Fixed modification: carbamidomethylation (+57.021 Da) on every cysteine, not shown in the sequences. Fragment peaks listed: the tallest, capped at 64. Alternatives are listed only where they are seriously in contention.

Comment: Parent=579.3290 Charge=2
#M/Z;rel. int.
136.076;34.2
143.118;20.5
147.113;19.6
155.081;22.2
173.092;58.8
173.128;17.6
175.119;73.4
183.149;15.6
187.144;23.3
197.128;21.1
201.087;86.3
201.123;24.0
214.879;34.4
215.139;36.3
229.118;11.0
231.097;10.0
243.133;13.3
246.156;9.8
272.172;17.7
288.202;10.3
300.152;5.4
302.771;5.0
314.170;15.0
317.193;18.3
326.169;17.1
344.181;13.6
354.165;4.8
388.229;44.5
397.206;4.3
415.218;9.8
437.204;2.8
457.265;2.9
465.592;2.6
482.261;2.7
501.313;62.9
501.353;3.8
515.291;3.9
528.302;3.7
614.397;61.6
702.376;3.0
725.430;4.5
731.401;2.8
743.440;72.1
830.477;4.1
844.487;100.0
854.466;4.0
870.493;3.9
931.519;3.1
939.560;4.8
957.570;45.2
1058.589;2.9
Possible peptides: unidentified
Observed mass: 1156.643 Da

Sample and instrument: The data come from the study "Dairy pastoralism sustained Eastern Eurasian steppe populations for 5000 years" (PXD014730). Ancient dental calculus from individuals at archaeological sites in the Eastern Eurasian steppe was analysed by shotgun proteomics to detect dietary milk proteins. The aim was to date the onset of ruminant and horse dairying across about 5000 years. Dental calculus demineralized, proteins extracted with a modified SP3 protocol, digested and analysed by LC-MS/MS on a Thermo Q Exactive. Enzyme used for proteolysis: trypsin. Note that the instrument was Q Exactive.